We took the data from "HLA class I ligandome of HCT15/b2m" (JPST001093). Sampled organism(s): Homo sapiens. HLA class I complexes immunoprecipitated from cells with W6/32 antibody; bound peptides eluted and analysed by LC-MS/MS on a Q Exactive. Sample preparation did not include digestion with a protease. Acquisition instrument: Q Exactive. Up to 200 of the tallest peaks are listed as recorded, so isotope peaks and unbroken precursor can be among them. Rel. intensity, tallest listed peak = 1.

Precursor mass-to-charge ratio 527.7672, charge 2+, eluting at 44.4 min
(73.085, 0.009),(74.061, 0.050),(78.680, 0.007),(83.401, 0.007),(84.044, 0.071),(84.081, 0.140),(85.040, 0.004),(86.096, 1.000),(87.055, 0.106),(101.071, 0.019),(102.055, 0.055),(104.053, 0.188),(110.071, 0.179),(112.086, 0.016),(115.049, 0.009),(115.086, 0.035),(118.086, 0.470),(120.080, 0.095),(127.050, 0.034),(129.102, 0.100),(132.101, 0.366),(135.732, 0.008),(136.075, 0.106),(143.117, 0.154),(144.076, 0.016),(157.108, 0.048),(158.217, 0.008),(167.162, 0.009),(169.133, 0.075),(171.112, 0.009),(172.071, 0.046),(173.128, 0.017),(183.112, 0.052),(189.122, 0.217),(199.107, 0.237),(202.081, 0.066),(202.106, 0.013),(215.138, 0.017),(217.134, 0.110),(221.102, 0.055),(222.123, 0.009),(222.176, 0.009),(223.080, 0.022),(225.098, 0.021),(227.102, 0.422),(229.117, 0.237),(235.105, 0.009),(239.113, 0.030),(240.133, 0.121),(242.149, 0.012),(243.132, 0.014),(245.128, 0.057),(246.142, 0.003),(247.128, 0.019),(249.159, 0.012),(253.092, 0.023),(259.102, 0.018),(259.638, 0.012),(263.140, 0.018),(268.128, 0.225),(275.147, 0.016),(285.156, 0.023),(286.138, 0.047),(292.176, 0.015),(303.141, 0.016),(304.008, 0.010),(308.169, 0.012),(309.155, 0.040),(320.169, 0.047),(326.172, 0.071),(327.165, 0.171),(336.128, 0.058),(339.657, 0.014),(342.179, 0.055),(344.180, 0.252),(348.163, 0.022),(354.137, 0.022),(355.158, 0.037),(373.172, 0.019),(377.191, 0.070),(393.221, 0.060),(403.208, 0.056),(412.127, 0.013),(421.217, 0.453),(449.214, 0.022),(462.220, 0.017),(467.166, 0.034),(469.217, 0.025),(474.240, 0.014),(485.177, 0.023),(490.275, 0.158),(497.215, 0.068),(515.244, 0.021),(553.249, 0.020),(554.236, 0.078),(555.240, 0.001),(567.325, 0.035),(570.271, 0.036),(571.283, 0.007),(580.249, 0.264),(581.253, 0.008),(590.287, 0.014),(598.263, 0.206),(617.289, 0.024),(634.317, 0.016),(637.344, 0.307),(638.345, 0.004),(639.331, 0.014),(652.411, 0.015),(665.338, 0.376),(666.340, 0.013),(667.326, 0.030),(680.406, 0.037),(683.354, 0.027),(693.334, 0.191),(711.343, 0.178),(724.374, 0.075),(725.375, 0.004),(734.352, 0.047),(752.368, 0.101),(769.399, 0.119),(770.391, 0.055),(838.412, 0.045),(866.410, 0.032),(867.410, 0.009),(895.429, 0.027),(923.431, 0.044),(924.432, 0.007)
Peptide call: RYTPFSNGL
Match probability: 99%
Lower-ranked matches: nothing close
PTMs: none
Precursor mass error: -4.3 ppm
Share of listed intensity explained: 39%
Bond coverage: 7 of 8
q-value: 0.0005
Residues whose order the peaks leave open: R1-Y2
Fragment assignments:
m/z 132.10: y1 +L
m/z 189.12: y2 +G
m/z 634.32: y6
m/z 320.17: b2 +RY
m/z 421.22: b3 +T
m/z 259.64: b4++ +P
m/z 665.34: b5 +F
m/z 752.37: b6 +S
m/z 866.41: b7 +N
m/z 923.43: b8 +G
m/z 462.22: b8++
m/z 171.11: y2-H2O
m/z 285.16: y3-H2O
m/z 286.14: y3-NH3
m/z 373.17: y4-NH3
m/z 617.29: y6-NH3
m/z 303.14: b2-NH3
m/z 403.21: b3-H2O
m/z 734.35: b6-H2O
m/z 292.18: a2
m/z 393.22: a3
m/z 637.34: a5
m/z 724.37: a6
m/z 838.41: a7
m/z 259.10: SNG internal
m/z 74.06: immonium T
m/z 86.10: immonium L/I
m/z 87.06: immonium N
m/z 112.09: immonium R-NH3
m/z 120.08: immonium F
m/z 136.08: immonium Y
m/z 638.35: a5 iso1
m/z 666.34: b5 iso1
m/z 725.38: a6 iso1
m/z 867.41: b7 iso1
m/z 924.43: b8 iso1